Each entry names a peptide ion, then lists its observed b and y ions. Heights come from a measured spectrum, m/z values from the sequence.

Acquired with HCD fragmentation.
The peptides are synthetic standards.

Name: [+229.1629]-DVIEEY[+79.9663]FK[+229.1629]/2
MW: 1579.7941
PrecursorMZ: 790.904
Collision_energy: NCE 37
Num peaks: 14
345.197 100 b1
376.276 54 y1
444.266 77 b2
523.344 23 y2
557.350 47 b3
686.392 37 b4
766.374 14 y3
815.435 31 b5
895.416 8 y4
1024.459 4 y5
1058.464 11 b6
1137.543 12 y6
1205.533 6 b7
1236.611 8 y7

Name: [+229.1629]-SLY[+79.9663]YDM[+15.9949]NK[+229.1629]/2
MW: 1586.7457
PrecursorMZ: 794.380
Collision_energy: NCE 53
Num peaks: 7
317.202 100 b1
376.276 17 y1
430.286 59 b2
490.319 12 y2
673.316 14 b3
836.379 4 b4
951.406 5 b5

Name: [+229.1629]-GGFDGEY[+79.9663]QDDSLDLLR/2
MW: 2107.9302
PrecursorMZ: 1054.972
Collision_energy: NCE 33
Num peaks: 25
175.119 29 y1
287.192 9 b1
288.203 6 y2
344.213 7 b2
401.287 58 y3
491.282 10 b3
516.314 8 y4
606.308 100 b4
629.398 4 y5
663.330 5 b5
716.430 46 y6
792.373 14 b6
831.457 26 y7
946.484 3 y8
1035.402 5 b7
1074.543 3 y9
1163.461 5 b8
1278.488 14 b9
1317.572 5 y10
1393.515 14 b10
1503.636 30 y12
1618.663 2 y13
1708.658 11 b13
1822.753 2 y15
1934.826 3 b15

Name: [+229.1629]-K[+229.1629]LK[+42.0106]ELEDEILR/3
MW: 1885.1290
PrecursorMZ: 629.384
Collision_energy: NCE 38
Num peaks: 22
175.119 49 y1
288.203 5 y2
294.218 16 b1 2+
350.760 12 b2 2+
401.287 17 y3
435.812 30 b3 2+
500.334 43 b4 2+
530.330 42 y4
556.876 18 b5 2+
587.428 4 b1
621.397 26 b6 2+
645.357 14 y5
678.911 94 b7 2+
743.432 100 b8 2+
774.399 10 y6
799.974 21 b9 2+
856.516 9 b10 2+
870.618 2 b3
887.483 13 y7
1016.526 12 y8
1186.631 9 y9
1299.715 8 y10

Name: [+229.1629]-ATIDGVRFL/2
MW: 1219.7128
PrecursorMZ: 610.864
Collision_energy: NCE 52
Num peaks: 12
132.102 7 y1
279.170 19 y2
301.207 73 b1
402.255 100 b2
435.271 9 y3
515.339 33 b3
534.340 3 y4
591.361 57 y5
630.366 85 b4
687.387 64 b5
706.388 4 y6
786.456 5 b6

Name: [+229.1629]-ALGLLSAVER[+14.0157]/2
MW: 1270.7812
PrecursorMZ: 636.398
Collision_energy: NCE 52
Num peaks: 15
189.135 100 y1
301.207 71 b1
318.177 7 y2
414.291 32 b2
417.246 3 y3
471.313 98 b3
488.283 6 y4
575.315 7 y5
584.397 91 b4
688.399 3 y6
697.481 29 b5
784.513 19 b6
855.550 3 b7
858.504 5 y8
971.588 2 y9